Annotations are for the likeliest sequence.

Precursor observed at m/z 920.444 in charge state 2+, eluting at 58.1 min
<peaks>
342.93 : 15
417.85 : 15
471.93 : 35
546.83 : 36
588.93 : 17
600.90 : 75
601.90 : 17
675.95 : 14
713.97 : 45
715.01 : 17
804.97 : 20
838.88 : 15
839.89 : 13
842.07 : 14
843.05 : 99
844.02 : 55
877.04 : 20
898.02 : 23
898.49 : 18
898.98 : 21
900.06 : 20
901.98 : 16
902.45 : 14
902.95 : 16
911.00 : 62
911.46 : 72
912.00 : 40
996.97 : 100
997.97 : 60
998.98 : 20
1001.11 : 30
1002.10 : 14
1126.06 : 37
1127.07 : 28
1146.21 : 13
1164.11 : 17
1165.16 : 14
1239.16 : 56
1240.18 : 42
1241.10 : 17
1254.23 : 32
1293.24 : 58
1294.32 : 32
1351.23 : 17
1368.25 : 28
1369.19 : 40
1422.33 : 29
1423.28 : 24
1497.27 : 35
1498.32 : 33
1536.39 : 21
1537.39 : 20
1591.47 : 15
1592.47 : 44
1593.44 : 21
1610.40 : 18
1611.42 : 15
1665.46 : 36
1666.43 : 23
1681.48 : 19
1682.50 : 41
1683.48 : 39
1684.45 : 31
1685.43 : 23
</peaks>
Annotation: 417.85: y3 +NER | 546.83: y4 +E | 675.95: y5 +E | 838.88: y6 +Y | 996.97: y8 +GT | 1126.06: y9 +E | 1239.16: y10 +L | 1368.25: y11 +E | 1497.27: y12 +Q[+0.9840] | 342.93: b1 +[+229.1629]-L | 471.93: b2 +Q[+0.9840] | 600.90: b3 +E | 713.97: b4 +L | 843.05: b5 +E | 1001.11: b7 +GT | 1164.11: b8 +Y | 1293.24: b9 +E | 1422.33: b10 +E | 1536.39: b11 +N | 1665.46: b12 +E | 1351.23: y11-17 | 1146.21: b8-18 | 911.00: prec-18(2+) | 601.90: b3+i | 715.01: b4+i | 844.02: b5+i | 997.97: y8+i | 1002.10: b7+i | 1127.07: y9+i | 1165.16: b8+i | 1240.18: y10+i | 1294.32: b9+i | 1423.28: b10+i | 1498.32: y12+i | 1537.39: b11+i | 1666.43: b12+i
What it could be: {"[+229.1629]-LQ[+0.9840]ELEGTYEENER": 0.98}
Mods: a TMT 6/10/11-plex tag on the N-terminus and deamidation on Q2; Calculated monoisotopic mass: 1838.8737 Da; Explained intensity: 64%; Bond coverage: 11 of 12; Source protein: Laminin subunit beta-2 (LAMB2, P55268); Observed mass: 1838.873 Da

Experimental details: The sample originates from Homo sapiens. Recorded for this sample: material: lens capsule; fraction: 17% acetonitrile elution step. Proteolytic enzyme: trypsin. The measurements used Orbitrap Fusion as the mass spectrometer and CID for fragmentation. Fragment masses are of low resolution, good to about 0.5 m/z.